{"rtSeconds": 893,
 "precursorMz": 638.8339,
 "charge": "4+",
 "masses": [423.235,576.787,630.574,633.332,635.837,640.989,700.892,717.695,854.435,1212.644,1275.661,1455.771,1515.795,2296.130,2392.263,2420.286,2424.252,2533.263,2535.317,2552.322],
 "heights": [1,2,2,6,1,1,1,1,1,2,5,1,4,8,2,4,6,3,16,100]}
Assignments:
423.235 y7(2+)
700.892 y12(2+)
1515.795 y13
2296.130 y19
2424.252 y20
1212.644 y20(2+)
576.787 b9(2+)
633.332 b10(2+)
854.435 b14(2+)
2420.286 b20
635.837 y11-17(2+)
2392.263 a20
2552.322 p
Assignment: KKFDDFQKDLKANESRLKDIN
Confidence in the match: highly likely, 90%
Modifications: none; Molecular formula: C112H182N32O36; Monoisotopic mass: 2551.3395 Da; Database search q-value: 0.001; Order taken from the database: F3-K8, K11-E14, S15-I20

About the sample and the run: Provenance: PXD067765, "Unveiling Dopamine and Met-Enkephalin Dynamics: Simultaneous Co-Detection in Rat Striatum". The sample derives from Rattus norvegicus. Fast-scan cyclic voltammetry at carbon microelectrodes was used to co-detect dopamine and met-enkephalin release in rat striatal slices under electrical stimulation of varying parameters. Peptides released from slices were captured on C18 microbeads and analysed by mass spectrometry to validate the enkephalin signals. The sample: material: striatal slice releasate; extract: C18 microbead capture. Protease digestion: not performed. Measurements were performed with timsTOF Pro 2 as the instrument.